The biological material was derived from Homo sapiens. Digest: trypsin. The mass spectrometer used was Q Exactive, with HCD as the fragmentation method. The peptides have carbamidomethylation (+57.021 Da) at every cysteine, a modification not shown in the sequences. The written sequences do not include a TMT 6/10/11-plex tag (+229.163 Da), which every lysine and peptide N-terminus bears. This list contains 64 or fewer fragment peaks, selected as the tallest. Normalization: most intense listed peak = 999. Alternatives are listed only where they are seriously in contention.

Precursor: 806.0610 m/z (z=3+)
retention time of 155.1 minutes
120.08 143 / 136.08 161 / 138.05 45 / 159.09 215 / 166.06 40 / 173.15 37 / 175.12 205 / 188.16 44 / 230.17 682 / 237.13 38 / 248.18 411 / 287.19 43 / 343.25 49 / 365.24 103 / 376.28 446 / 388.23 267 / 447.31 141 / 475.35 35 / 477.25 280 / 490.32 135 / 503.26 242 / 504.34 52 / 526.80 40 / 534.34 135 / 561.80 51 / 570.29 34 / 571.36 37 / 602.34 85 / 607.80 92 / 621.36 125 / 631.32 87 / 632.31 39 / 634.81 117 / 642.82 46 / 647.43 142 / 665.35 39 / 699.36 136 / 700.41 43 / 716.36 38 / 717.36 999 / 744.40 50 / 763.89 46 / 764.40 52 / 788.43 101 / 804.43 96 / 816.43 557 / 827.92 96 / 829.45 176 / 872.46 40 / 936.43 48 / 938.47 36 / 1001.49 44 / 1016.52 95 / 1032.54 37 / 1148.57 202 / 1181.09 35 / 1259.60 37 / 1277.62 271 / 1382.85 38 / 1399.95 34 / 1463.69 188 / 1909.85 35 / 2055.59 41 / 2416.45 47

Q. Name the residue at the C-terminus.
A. R = arginine.

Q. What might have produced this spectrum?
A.
#1 GTDVDVHWEFEQIQDNVR [secure, 99%]

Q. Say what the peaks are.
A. imm(F) at 120.08; imm(W) at 159.09; y1 at 175.12; intact tag at 230.17; internal VH at 237.13; b1 at 287.19; y3 at 388.23; b7^2 at 477.25; b3 at 503.26; b8^2 at 570.29; b4 at 602.34; y5 at 631.32; b9^2 at 634.81; b5 at 717.36; y6 at 744.40; a6 at 788.43; b6 at 816.43; y7 at 872.46; y8 at 1001.49; y9 at 1148.57; y10-H2O at 1259.60; y10 at 1277.62; y11 at 1463.69

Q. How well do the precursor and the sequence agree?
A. The m/z should be 806.0625 in theory, so the error is -1.9 ppm.

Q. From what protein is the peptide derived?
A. Solute carrier family 2, facilitated glucose transporter member 6 (SLC2A6, Q9UGQ3), residues 239 to 256.